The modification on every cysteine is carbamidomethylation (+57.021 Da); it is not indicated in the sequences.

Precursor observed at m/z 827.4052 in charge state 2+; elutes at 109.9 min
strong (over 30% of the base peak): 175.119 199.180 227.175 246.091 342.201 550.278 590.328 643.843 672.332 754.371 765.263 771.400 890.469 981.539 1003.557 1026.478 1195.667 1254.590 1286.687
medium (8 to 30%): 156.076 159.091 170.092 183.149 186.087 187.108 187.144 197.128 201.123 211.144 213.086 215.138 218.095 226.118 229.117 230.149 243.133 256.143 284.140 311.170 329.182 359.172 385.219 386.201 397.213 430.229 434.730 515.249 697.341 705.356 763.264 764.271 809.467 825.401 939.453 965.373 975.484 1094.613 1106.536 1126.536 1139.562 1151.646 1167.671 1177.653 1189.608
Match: LTNADLSNAGFPFMR (secure, 99%)
Modified residues: none
Calculated monoisotopic mass: 1652.7981 Da
Organism: Ruegeria pomeroyi
Observed mass: 1652.796 Da
Stretches of unproven order: L1-T2, P12-M14
Peak labels: {"175.119": "y1", "187.144": "a2", "197.128": "b2-H2O", "215.138": "b2", "311.170": "b3-H2O", "329.182": "b3", "386.201": "LSNA internal", "515.249": "b5", "550.278": "y4", "697.341": "y5", "754.371": "y6", "825.401": "y7", "939.453": "y8", "1026.478": "y9", "1139.562": "y10", "1254.590": "y11"}
Apparently also in the isolation window: RIDGTEVPLLTPWIGKDGTVASR/3 at m/z 827.79, with b3 385.219, y6 590.328, b6 672.332, y7 705.356, b7 771.400, y9 890.469, b9 981.539, y10 1003.557, b10 1094.613, b11 1195.667, y12 1286.687

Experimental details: Species listed for the study: Alteromonas macleodii and Ruegeria pomeroyi DSS-3. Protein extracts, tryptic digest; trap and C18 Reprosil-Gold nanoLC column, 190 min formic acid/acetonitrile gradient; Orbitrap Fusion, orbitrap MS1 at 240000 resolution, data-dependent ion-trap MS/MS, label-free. Sample details: strain: DSS-3; material: cells; medium: acetate. Proteins were proteolysed with trypsin. The instrument was Orbitrap Fusion.